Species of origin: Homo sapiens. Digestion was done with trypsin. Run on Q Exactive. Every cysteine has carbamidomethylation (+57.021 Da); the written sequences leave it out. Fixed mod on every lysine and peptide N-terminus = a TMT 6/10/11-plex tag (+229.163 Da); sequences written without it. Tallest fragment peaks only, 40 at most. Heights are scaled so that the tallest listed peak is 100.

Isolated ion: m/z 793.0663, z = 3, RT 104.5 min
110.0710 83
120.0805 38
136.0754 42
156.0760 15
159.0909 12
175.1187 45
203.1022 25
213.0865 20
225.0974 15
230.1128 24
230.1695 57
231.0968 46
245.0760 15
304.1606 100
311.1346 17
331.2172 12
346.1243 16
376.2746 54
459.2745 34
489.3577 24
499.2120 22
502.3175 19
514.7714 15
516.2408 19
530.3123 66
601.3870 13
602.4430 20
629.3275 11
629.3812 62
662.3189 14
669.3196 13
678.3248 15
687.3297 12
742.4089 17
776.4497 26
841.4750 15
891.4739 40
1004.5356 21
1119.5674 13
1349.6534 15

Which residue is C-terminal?
Arginine, written R.

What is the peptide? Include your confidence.
TQAVFN[Deamidated]HTEDYVLLPDER
P(correct): 0.99

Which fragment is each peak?
y2 = 304.1606; imm(H) = 110.0710; b3 = 530.3123; b4 = 629.3812; tag ion = 230.1695; internal TE = 231.0968; y1 = 175.1187; imm(Y) = 136.0754; b6 = 891.4739; imm(F) = 120.0805; b2 = 459.2745; b5 = 776.4497; internal TE-CO = 203.1022; y4-NH3 = 499.2120; y8 = 1004.5356; internal PD = 213.0865; y4 = 516.2408; a3 = 502.3175; y6 = 742.4089; internal TED = 346.1243; b10-H2O²⁺ = 678.3248; y11 = 1349.6534; internal ED = 245.0760; b7²⁺ = 514.7714; y7 = 841.4750; y9 = 1119.5674; a4 = 601.3870; b10²⁺ = 687.3297; b1 = 331.2172; y5 = 629.3275

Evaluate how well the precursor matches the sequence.
theoretical_mz=793.0673; error=-1.3 ppm.